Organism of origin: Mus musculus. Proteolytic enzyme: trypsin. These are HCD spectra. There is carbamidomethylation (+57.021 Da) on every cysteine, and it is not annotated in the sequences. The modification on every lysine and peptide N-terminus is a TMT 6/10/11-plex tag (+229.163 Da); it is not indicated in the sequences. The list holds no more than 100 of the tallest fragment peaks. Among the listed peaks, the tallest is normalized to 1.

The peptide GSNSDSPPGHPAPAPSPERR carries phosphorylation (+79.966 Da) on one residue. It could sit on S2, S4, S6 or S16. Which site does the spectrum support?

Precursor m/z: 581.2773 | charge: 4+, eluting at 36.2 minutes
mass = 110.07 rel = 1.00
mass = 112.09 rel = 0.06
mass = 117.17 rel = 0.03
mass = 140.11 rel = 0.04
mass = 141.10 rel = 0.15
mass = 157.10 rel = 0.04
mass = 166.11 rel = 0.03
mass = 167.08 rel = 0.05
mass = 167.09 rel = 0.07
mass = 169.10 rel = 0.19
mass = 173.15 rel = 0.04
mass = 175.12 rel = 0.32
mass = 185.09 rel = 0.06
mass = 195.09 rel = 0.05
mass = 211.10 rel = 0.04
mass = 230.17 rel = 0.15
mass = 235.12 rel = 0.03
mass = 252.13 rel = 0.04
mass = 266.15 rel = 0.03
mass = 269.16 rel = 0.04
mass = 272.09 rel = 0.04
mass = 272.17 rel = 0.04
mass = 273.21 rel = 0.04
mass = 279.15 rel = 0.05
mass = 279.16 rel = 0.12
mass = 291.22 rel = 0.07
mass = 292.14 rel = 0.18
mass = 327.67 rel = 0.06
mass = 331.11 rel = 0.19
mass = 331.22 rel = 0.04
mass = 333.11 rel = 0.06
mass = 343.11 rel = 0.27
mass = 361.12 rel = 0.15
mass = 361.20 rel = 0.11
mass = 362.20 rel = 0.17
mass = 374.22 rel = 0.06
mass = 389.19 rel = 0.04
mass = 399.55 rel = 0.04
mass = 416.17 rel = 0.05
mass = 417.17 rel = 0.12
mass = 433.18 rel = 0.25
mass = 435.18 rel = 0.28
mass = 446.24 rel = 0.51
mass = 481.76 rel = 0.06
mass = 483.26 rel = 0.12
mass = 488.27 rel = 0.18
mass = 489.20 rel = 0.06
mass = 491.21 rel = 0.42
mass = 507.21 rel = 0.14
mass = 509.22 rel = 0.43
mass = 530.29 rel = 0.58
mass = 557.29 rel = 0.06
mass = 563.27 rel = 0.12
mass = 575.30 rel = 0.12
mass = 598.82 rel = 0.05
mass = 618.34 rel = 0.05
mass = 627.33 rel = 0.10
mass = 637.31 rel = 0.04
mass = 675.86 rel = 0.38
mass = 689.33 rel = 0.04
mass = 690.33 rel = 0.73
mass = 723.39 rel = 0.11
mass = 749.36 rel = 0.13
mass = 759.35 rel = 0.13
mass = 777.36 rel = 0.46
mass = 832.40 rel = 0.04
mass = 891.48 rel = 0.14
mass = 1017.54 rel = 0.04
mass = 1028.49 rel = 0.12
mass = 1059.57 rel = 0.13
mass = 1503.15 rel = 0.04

S16, not S6, is consistent with b6 at 777.36 and b9 at 1028.49. The site that agrees with b4 at 575.30, b5 at 690.33 and b6 at 777.36 is S16 and not S4. The site that agrees with b3 at 488.27, b5 at 690.33 and b6 at 777.36 is S16 and not S2. Answer: S16 (GSNSDSPPGHPAPAPS[+79.9663]PERR).

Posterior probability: 99%
Fragment matches:
175.12 y1
331.22 y2
166.11 y2^2
279.16 y4^2
374.22 b2
488.27 b3
575.30 b4
690.33 b5
777.36 b6
1028.49 b9
723.39 y6-H3PO4
362.20 y6-H3PO4^2
891.48 y8-H3PO4
446.24 y8-H3PO4^2
481.76 y9-H3PO4^2
1059.57 y10-H3PO4
530.29 y10-H3PO4^2
598.82 y11-H3PO4^2
627.33 y12-H3PO4^2
675.86 y13-H3PO4^2
557.29 b4-H2O
759.35 b6-H2O
749.36 a6
141.10 int PA-CO
157.10 int SP-CO
167.08 int SP-H2O
167.09 int GH-CO
169.10 int PA
185.09 int SP
195.09 int GH
235.12 int HP
252.13 int PPG
266.15 int PAP
292.14 int PGH
389.19 int PPGH
110.07 Imm-H
112.09 Imm-R-NH3
230.17 tag ion